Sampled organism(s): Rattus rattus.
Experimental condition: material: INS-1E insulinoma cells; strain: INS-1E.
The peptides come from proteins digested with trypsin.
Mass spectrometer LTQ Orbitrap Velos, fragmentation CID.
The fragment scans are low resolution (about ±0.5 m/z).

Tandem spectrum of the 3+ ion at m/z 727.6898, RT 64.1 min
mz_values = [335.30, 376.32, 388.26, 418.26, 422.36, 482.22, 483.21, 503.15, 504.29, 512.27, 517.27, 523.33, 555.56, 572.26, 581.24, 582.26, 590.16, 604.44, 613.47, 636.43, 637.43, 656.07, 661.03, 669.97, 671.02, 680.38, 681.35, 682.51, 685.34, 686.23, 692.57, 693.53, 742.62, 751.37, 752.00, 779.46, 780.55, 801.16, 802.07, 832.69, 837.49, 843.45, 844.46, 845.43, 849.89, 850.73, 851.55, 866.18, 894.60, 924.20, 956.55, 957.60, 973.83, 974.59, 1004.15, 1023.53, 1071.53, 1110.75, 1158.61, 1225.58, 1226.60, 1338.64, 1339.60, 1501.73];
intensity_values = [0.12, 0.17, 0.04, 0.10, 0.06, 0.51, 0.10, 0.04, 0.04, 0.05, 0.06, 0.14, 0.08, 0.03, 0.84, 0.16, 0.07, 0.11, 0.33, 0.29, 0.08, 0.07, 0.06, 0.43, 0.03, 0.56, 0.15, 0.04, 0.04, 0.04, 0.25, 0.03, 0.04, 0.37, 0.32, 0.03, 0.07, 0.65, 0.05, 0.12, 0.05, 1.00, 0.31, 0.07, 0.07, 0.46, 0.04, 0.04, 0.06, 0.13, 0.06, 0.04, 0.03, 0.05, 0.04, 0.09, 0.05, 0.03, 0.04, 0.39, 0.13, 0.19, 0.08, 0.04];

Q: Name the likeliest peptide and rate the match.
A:
  [+304.2054]-AFISGGGESDIYVVM[+15.9949]C[+57.0215]R, 0.99

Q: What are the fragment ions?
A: 843.45: y6+, 581.24: y4+, 801.16: b13++, 680.38: y5+, 482.22: y3+, 850.73: b14++, 669.97: b11++, 1225.58: b10+, 751.37: b12++, 613.47: b10++, 844.46: y6+ 13C, 636.43: b3+, 692.57: y12-H2O++, 1338.64: b11+, 376.32: b1+, 582.26: y4+ 13C, 681.35: y5+ 13C, 523.33: b2+, 924.20: b15++, 1226.60: b10+ 13C, 335.30: y2+, 604.44: b10-H2O++, 483.21: y3+ 13C, 1023.53: b8+, 637.43: b3+ 13C, 1339.60: b11+ 13C, 780.55: b5+, 956.55: y7+, 422.36: y6++, 661.03: b11-H2O++, 894.60: b7+, 512.27: b8++, 1071.53: y8+, 837.49: b6+, 1004.15: b16++, 1158.61: y9+, 957.60: y7+ 13C, 1501.73: b12+